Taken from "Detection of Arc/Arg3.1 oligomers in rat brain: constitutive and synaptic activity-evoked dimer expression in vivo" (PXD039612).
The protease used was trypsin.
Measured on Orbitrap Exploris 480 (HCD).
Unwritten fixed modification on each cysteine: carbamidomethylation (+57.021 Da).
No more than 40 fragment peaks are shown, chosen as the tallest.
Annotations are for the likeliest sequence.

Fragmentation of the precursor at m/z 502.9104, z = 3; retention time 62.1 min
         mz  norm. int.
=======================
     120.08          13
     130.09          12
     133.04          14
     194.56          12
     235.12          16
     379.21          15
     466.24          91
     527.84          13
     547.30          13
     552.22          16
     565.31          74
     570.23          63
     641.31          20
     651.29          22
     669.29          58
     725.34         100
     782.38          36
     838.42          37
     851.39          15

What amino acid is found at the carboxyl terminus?
R (arginine).

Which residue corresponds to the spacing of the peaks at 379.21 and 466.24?
Measured gap 87.03 versus residue mass 87.03: a match to serine (S).

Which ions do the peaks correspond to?
379.21: y3; 466.24: y4; 565.31: y5; 725.34: y6; 838.42: y7; 235.12: b2; 570.23: b5; 669.29: b6; 782.38: b7; 547.30: y5-18; 552.22: b5-18; 651.29: b6-18; 120.08: imm F; 133.04: imm C(cam)

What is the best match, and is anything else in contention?
HPGDYVLCVSFGR
Probability: 0.99

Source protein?
Megakaryocyte-associated tyrosine-protein kinase (Matk, P41243), residues 111 to 123.

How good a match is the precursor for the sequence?
The deviation from the calculated m/z of 502.9101 is +0.6 ppm.